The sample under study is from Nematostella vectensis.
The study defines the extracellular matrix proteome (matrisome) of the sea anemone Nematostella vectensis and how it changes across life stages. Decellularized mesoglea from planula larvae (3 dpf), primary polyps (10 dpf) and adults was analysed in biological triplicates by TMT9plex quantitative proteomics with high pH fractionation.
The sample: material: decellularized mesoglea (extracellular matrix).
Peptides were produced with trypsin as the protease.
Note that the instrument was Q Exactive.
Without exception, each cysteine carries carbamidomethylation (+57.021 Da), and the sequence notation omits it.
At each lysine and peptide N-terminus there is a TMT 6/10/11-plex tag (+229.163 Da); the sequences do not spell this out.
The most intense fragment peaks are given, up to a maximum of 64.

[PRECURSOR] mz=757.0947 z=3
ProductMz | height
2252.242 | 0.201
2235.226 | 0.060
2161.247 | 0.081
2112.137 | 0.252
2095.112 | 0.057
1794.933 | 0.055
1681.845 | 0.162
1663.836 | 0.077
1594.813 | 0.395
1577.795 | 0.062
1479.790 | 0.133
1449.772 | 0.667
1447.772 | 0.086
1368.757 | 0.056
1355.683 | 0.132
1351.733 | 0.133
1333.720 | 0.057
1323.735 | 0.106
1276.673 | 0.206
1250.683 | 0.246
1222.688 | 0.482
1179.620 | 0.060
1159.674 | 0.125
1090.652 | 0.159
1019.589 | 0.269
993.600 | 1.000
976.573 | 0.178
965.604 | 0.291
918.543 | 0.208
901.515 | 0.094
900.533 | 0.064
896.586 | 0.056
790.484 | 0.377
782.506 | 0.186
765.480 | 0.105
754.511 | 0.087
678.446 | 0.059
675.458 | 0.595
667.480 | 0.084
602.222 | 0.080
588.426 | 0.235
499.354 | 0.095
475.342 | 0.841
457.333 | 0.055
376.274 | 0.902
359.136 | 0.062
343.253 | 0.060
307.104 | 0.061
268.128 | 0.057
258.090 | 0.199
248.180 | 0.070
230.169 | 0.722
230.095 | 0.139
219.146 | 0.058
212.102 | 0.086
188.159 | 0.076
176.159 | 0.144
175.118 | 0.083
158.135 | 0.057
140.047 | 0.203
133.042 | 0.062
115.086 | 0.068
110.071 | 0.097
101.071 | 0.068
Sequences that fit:
  LRPVSPNPCTQDSIVK, 0.99
Modifications: only the fixed ones
Formula: C93[13C]8H171N25[15N]2O29S
Monoisotopic mass: 2268.2666 Da
Precursor mass error: -1.9 ppm
Explained intensity: 77%
Bonds covered: 12 of 15
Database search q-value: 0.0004
Neutral mass: 2268.262 Da
Stretches of unproven order: P3-S5, P6-N7
Explained peaks:
* 101.071 = immonium Q
* 133.042 = immonium C(cam)
* 212.102 = internal PN
* 230.095 = internal PC-CO
* 230.169 = whole tag
* 258.090 = internal PC
* 343.253 = b1
* 359.136 = internal PCT
* 376.274 = y1
* 457.333 = y2-H2O
* 475.342 = y2
* 499.354 = b2
* 588.426 = y3
* 602.222 = internal PCTQD
* 675.458 = y4
* 678.446 = b4-NH3
* 754.511 = a5
* 765.480 = b5-NH3
* 782.506 = b5
* 790.484 = y5
* 900.533 = y6-H2O
* 901.515 = y6-NH3
* 918.543 = y6
* 965.604 = a7
* 976.573 = b7-NH3
* 993.600 = b7
* 1019.589 = y7
* 1090.652 = b8
* 1179.620 = y8
* 1222.688 = a9
* 1250.683 = b9
* 1276.673 = y9
* 1323.735 = a10
* 1333.720 = b10-H2O
* 1351.733 = b10
* 1479.790 = b11
* 1577.795 = b12-NH3
* 1594.813 = b12
* 1663.836 = b13-H2O
* 1681.845 = b13
* 1794.933 = b14